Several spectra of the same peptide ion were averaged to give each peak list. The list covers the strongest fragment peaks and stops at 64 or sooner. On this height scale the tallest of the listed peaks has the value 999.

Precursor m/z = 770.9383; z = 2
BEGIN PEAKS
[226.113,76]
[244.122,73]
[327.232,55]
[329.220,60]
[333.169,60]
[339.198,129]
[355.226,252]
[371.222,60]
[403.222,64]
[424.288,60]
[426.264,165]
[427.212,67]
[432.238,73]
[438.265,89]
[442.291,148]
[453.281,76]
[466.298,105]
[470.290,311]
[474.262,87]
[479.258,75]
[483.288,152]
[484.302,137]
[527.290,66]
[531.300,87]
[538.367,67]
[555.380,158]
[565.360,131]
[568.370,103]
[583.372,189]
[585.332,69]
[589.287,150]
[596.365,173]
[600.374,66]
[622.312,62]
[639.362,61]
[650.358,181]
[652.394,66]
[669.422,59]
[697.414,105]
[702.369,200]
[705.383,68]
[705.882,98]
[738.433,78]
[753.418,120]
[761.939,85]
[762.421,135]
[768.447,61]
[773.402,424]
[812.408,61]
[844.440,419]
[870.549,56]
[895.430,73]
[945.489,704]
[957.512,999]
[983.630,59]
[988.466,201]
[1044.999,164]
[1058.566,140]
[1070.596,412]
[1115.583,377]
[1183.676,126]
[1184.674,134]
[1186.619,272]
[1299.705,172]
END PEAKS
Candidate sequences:
1. LQLAGLTAAIDAVER, probability 99%
Modified residues: none; Molecular formula: C67H117N19O22; Monoisotopic mass: 1539.8621 Da; Matched intensity: 49%; Bond coverage: 11 of 14; Order taken from the database: L1-Q2, V13-R15
Peak labels:
- 403.22: y3+
- 474.26: y4+
- 589.29: y5+
- 702.37: y6+
- 773.40: y7+
- 844.44: y8+
- 945.49: y9+
- 1058.57: y10+
- 1115.58: y11+
- 1186.62: y12+
- 1299.71: y13+
- 650.36: y13++
- 355.23: b3+
- 426.26: b4+
- 483.29: b5+
- 596.37: b6+
- 697.41: b7+
- 768.45: b8+
- 705.38: y14-H2O++
- 705.88: y14-NH3++
- 327.23: a3+
- 568.37: a6+
- 669.42: a7+
- 762.42: parent-NH3++
- 226.11: internal-TAA-H2O
- 244.12: internal-TAA

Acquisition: Organism: Zea mays. Peptide fragmentation: CID.